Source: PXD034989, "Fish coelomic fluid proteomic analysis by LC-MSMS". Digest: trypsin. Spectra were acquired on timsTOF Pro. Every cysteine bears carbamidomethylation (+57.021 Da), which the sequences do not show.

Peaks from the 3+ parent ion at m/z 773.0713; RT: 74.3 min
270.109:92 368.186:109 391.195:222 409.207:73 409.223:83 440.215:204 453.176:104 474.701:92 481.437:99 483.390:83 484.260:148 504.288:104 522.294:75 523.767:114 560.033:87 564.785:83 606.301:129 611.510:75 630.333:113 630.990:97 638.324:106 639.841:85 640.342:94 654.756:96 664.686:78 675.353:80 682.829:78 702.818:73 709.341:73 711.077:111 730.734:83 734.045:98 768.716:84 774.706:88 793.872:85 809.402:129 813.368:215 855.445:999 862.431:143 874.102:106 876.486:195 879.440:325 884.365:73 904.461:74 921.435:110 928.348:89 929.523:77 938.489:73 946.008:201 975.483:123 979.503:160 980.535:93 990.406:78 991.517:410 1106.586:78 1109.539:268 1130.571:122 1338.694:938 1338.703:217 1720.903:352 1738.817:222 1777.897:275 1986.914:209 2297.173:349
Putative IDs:
1) EPVTLGPDAVPICLPQQHFAK (confidence 0.90)
Molecular formula: C105H165N27O30S
Intensity explained: 39%
Bonds covered: 9 of 20
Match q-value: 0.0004
Measured neutral mass: 2316.192 Da
Order not fixed by the main ion series: E1-V3, P7-D8, A9-V10, P11-I12, C13-L14, P15-Q16, Q17-K21
Fragment ions: GPD internal (270.11), b4-H2O (409.21), PICL internal (484.26), b5-H2O (522.29), y9²⁺ (564.79), y5 (630.33), y18³⁺ (664.69), PQQHFA internal (709.34), b8 (809.40), y7 (855.45), b9-H2O (862.43), y17²⁺ (946.01), b10 (979.50), y11 (1338.69), y15 (1720.90), y16 (1777.90)